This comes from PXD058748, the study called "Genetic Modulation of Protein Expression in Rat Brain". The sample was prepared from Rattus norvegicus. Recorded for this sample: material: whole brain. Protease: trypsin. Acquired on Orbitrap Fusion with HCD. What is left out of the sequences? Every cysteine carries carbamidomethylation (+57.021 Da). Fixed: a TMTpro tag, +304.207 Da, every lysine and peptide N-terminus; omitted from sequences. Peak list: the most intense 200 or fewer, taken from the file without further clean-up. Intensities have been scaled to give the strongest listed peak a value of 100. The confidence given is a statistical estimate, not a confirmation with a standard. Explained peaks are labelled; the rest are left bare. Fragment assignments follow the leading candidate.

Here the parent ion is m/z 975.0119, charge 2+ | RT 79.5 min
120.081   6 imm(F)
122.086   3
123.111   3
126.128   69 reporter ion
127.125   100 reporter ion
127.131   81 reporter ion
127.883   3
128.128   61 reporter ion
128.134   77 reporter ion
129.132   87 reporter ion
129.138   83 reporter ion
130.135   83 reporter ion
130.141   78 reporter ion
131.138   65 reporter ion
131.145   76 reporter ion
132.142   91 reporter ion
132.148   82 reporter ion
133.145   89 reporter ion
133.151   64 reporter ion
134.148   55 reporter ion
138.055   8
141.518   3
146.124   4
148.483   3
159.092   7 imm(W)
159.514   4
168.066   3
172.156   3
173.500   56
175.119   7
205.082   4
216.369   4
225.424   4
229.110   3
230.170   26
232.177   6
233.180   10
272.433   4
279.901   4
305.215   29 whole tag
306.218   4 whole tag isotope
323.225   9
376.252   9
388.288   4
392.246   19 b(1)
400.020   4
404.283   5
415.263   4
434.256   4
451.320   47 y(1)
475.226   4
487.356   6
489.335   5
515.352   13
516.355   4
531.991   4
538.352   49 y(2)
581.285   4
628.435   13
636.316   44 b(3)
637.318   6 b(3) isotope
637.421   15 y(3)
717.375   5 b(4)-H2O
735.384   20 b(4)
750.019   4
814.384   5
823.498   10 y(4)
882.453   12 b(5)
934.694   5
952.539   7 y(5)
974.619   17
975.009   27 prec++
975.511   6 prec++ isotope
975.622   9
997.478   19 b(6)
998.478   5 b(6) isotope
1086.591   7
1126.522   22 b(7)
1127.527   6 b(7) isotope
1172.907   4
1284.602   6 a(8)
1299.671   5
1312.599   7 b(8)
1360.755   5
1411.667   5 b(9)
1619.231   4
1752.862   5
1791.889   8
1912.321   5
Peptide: SEDVFDEWVSK (confidence 99%)
PTMs: only the fixed ones
Precursor mass error: +0.9 ppm
Intensity explained: 83%
From protein: Oxysterol-binding protein (Osbpl3, D3ZHZ3)
Protein's organism: Rattus norvegicus
Precursor neutral mass: 1948.009 Da
Residues whose order the peaks leave open: E2-D3